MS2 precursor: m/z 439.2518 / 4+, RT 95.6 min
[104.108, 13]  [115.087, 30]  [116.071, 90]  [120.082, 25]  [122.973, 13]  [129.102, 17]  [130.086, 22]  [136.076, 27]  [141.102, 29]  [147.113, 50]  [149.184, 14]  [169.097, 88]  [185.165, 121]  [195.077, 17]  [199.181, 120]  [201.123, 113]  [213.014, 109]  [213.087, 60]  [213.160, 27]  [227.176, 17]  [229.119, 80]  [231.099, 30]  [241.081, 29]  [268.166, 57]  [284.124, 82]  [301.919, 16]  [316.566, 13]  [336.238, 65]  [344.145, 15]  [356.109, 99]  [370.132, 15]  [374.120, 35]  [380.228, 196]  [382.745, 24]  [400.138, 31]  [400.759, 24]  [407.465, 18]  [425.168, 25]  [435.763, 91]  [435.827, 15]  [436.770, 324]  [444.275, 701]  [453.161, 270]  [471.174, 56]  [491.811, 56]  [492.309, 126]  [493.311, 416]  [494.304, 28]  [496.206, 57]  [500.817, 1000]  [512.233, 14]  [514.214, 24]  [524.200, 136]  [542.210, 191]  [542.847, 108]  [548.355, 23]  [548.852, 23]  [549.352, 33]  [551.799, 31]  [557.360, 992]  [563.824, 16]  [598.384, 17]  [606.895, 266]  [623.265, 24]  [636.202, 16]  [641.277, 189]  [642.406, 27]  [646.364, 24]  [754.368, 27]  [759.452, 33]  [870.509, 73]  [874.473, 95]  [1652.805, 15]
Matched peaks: 147.11: y_1, 336.24: y_5^2, 400.76: y_6^2, 444.28: y_7^2, 500.82: y_8^2, 557.36: y_9^2, 606.90: y_10^2, 642.41: y_11^2, 374.12: b_3, 471.17: b_4, 542.21: b_5, 641.28: b_6, 754.37: b_7, 129.10: y_1-H2O, 130.09: y_1-NH3, 870.51: y_7-NH3, 435.76: y_7-NH3^2, 491.81: y_8-H2O^2, 492.31: y_8-NH3^2, 548.36: y_9-H2O^2, 548.85: y_9-NH3^2, 598.38: y_10-NH3^2, 241.08: b_2-H2O, 356.11: b_3-H2O, 453.16: b_4-H2O, 524.20: b_5-H2O, 623.27: b_6-H2O, 231.10: a_2, 514.21: a_5, 141.10: int PA-CO, 169.10: int PA, 185.17: int VL-CO, 199.18: int LI-CO, 201.12: int IS, 213.09: int DP, 213.16: int VL, 227.18: int LI, 229.12: int EV, 268.17: int PAV, 284.12: int DPA
Peptide matches:
* EEDPAVLISEVLRRK - secure, 99%
Chemical formula: C76H132N22O25
Share of listed intensity explained: 74%
Bonds covered: 9 of 14
Protein: Mitochondrial fission regulator 1-like (Mtfr1l, Q9CWE0)
Taxon: Mus musculus

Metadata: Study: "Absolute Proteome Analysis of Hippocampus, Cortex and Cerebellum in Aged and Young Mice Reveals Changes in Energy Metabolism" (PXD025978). organism=Mus musculus. Experimental condition: strain: C57BL/10J; extract: SDS lysate, MED FASP LysC and trypsin digest. The enzyme used for digestion was trypsin. Measured on Q Exactive HF (HCD).